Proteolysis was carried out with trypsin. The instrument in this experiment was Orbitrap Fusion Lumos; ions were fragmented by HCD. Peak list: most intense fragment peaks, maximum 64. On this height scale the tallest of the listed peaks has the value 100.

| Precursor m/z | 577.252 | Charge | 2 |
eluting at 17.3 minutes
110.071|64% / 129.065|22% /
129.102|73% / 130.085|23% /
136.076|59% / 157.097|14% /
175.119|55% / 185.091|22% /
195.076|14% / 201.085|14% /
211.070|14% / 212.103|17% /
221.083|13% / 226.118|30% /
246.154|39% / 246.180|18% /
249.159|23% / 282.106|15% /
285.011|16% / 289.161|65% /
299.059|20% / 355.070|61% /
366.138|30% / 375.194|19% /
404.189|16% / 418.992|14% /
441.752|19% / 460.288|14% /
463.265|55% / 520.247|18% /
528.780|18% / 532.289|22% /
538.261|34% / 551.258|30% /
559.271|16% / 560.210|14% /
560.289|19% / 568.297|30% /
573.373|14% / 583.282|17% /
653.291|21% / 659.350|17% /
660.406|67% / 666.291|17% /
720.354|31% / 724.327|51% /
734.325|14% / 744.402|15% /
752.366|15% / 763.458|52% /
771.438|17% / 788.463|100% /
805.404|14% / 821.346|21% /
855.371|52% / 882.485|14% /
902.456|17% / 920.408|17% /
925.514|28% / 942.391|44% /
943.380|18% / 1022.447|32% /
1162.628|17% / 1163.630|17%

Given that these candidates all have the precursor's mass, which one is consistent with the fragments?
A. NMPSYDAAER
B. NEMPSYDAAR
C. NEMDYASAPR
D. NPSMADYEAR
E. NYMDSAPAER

Chosen: D (NPSMADYEAR). Compare the matched b and y ions: 3 for A, 2 for B, 1 for C, 9 for D and 2 for E.

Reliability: 0.99
Ion assignments:
| m/z | ion |
|---|---|
| 136.076 | imm Y |
| 175.119 | y1 |
| 195.076 | b2-NH3 |
| 212.103 | b2 |
| 246.154 | y2 |
| 282.106 | b3-NH3 |
| 375.194 | y3 |
| 520.247 | y4-H2O |
| 538.261 | y4 |
| 653.291 | y5 |
| 724.327 | y6 |
| 855.371 | y7 |
| 942.391 | y8 |